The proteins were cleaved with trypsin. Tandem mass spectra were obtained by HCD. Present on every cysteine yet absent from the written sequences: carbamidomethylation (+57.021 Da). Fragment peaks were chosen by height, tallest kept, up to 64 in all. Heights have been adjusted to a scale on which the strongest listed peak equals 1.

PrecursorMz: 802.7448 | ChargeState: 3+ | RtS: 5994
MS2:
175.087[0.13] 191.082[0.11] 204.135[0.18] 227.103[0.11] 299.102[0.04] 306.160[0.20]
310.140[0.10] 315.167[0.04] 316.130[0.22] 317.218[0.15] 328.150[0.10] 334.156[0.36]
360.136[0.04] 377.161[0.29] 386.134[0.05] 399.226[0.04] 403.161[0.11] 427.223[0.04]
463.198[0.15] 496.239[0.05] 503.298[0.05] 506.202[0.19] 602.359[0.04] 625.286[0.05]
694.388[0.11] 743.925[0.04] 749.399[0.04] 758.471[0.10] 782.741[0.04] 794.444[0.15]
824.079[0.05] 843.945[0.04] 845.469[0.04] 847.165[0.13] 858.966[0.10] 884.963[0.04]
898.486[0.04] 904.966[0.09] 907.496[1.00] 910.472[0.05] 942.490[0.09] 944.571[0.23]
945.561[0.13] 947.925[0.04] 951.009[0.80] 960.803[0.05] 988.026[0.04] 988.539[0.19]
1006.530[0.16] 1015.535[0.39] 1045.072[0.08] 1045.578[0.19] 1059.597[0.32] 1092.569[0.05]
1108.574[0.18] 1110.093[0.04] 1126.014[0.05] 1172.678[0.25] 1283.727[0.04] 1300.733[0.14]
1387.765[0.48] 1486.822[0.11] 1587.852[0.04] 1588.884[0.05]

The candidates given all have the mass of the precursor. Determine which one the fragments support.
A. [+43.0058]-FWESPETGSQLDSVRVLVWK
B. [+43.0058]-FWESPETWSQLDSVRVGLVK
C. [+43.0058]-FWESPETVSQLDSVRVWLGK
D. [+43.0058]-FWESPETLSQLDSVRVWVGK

Choice C ([+43.0058]-FWESPETVSQLDSVRVWLGK). The counts of b and y ions that match are 11 for A, 12 for B, 22 for C and 13 for D.

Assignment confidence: 0.99
Interpreted peaks: {"b1": 191.082, "y2": 204.135, "int. PE": 227.103, "int. PET-H2O": 310.140, "int. VSQ": 315.167, "int. WE": 316.130, "y3": 317.218, "int. PET": 328.150, "b2": 377.161, "int. WES": 403.161, "y4": 503.298, "b3": 506.202, "y5": 602.359, "y12^2": 694.388, "y13^2": 743.925, "y6": 758.471, "y14^2": 794.444, "y15^2": 858.966, "y16-H2O^2": 898.486, "y16^2": 907.496, "y17-NH3^2": 942.490, "y8": 944.571, "y17^2": 951.009, "y18-H2O^2": 1006.530, "y18^2": 1015.535, "y9": 1059.597, "y19^2": 1108.574, "y10": 1172.678, "y11-NH3": 1283.727, "y11": 1300.733, "y12": 1387.765, "y13": 1486.822}